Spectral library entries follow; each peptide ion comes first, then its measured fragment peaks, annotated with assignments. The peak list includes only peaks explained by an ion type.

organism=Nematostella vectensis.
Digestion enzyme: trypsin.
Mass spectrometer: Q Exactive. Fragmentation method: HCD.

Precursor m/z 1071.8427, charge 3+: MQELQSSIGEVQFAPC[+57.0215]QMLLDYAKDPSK
```text
(1665.7985, 100) "y14"
(389.1489, 80) "b3"
(331.1977, 66) "y3"
(260.1061, 65) "b2"
(833.4037, 53) "y14^2"
(1292.6245, 37) "y23^2"
(1149.0482, 37) "y20^2"
(808.4191, 36) "y7"
(1736.8309, 34) "y15"
(1249.6085, 25) "y22^2+i"
(502.2330, 25) "b4"
(243.0794, 24) "b2-17"
(923.4468, 23) "y8"
(630.2853, 22) "b5"
(1036.5358, 19) "y9"
(371.1923, 19) "int QEL"
(1356.6552, 17) "y24^2"
(446.2262, 17) "y4"
(1348.1331, 16) "y24-17^2"
(645.3547, 16) "y6"
(868.9186, 15) "y15^2"
(1883.9120, 15) "y16"
(258.1083, 15) "int QE"
(942.4482, 14) "y16^2"
(1205.5876, 14) "y21^2"
(1249.1053, 13) "y22^2"
(743.3549, 13) "int PC[+57.0215]QMLL"
(1056.5266, 13) "y18^2+i"
(228.1342, 12) "int VQ"
(386.1500, 12) "int PC[+57.0215]Q"
(353.1833, 11) "int QEL-18"
(997.9697, 7) "y17-17^2"
(717.3294, 7) "b6"
(1103.5027, 6) "b10"
(1280.6492, 6) "y11"
(474.2362, 6) "a4"
(234.1445, 6) "y2"
(1006.4825, 6) "y17^2"
(242.1498, 5) "int LQ"
(1056.0165, 5) "y18^2"
```
Confidence: very strong, 99%

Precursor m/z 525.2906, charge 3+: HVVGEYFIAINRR
```text
(669.3696, 100) "y11^2"
(110.0716, 62) "H immonium"
(209.1396, 52) "a2"
(136.0757, 48) "Y immonium"
(718.9038, 46) "y12^2"
(129.1024, 43) "int VG-28"
(237.1348, 28) "b2"
(619.8369, 19) "y10^2"
(120.0810, 16) "F immonium"
(175.1190, 11) "y1"
(612.3601, 6) "y5-17"
(318.1917, 6) "b3-18"
(685.3321, 4) "b6"
(725.4403, 4) "y6-17"
(629.3855, 3) "y5"
(428.2374, 3) "y3-17"
(350.1354, 3) "int GEY"
(522.2625, 3) "b5"
(660.8614, 2) "y11-17^2"
(157.0969, 2) "int VG"
(336.2027, 2) "b3"
(286.1384, 2) "int VGE"
(541.3218, 2) "y4-17"
```
Confidence: very strong, 99%